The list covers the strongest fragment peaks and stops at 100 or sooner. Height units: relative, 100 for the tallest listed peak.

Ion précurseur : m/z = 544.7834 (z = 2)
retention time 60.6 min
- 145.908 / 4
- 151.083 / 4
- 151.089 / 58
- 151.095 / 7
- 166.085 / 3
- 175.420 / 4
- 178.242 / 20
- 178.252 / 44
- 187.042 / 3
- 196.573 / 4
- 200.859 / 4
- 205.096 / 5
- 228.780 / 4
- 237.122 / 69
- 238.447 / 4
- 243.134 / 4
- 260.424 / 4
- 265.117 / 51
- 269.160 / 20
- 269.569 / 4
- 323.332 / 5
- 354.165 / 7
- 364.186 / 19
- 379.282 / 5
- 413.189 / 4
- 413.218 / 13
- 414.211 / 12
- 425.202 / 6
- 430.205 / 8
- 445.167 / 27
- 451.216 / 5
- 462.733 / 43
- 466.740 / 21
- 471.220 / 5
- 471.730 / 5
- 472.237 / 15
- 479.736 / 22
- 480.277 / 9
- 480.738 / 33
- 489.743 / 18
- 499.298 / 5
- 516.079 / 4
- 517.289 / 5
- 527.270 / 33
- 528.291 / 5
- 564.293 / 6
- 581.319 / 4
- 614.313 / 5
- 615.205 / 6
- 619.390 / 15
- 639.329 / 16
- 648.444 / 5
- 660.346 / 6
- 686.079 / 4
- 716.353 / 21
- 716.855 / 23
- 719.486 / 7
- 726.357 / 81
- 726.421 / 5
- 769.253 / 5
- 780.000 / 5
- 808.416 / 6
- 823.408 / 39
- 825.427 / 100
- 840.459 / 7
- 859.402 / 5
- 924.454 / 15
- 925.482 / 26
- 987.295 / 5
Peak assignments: 581.32 = y(4) | 265.12 = b(2) +TY | 364.19 = b(3) +V | 451.22 = b(4) +S | 924.45 = b(8) | 462.73 = b(8)++ | 564.29 = y(4)-NH3 | 237.12 = a(2)
Best hit: TYVSGM(ox)LRF-(amid) (probable)
PTMs: oxidation on M6 and amidation on the C-terminus
Molecular formula: C49H77N13O13S
Precursor error: +3.5 ppm
Intensity explained: 20%
Backbone bonds with an ion: 5 of 8
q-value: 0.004
Protein match: Cholinephosphotransferase 1 (CHPT1, Q8WUD6)
Protein's organism: Homo sapiens
Order taken from the database: T1-Y2, M6-R8

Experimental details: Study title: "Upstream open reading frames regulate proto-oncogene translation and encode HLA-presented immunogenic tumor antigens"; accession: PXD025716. Source organism: Homo sapiens. Experimental condition: material: CD34-enriched hematopoietic progenitor cells from mobilized blood; clinical group: benign (no hematological malignancy); extract: HLA class I peptides (W6/32 immunoaffinity); method: nano-LC-MS/MS, Orbitrap Fusion Lumos, CID, positive. Keep in mind that nobody digested this sample with a protease before measuring it. Ion dissociation was performed by CID.